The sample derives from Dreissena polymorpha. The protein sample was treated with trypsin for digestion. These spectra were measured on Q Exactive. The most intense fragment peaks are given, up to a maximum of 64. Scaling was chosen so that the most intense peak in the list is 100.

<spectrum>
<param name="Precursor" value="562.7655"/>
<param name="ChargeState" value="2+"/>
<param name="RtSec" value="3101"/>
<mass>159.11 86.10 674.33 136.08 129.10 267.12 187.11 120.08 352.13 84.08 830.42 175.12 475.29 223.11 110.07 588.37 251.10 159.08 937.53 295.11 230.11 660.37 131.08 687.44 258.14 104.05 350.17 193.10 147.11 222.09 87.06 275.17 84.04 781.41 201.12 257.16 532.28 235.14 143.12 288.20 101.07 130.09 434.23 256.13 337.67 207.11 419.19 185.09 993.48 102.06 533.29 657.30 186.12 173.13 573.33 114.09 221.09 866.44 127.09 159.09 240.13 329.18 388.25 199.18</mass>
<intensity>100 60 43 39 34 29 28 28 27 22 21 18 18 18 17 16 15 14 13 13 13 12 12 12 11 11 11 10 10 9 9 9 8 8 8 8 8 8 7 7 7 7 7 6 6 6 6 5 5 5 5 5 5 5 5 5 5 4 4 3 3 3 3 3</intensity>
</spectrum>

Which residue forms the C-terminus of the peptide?
Arginine, R.

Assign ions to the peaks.
84.04 (imm(E-H2O)); 86.10 (imm(L/I)); 102.06 (imm(E)); 104.05 (imm(M)); 136.08 (imm(Y)); 175.12 (y1); 267.12 (a2); 288.20 (y2); 295.11 (b2); 337.67 (y5^2+); 352.13 (b3); 657.30 (y5-NH3); 674.33 (y5); 830.42 (y7); 993.48 (y8)

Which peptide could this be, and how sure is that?
MYGVPC[+57.0215]ELR (0.99)
Another precursor seems to contribute: SAALTFVTEGK [z=2] - 147.11 (y1); 159.08 (b2); 230.11 (b3); 434.23 (y4); 533.29 (y5); 781.41 (y7)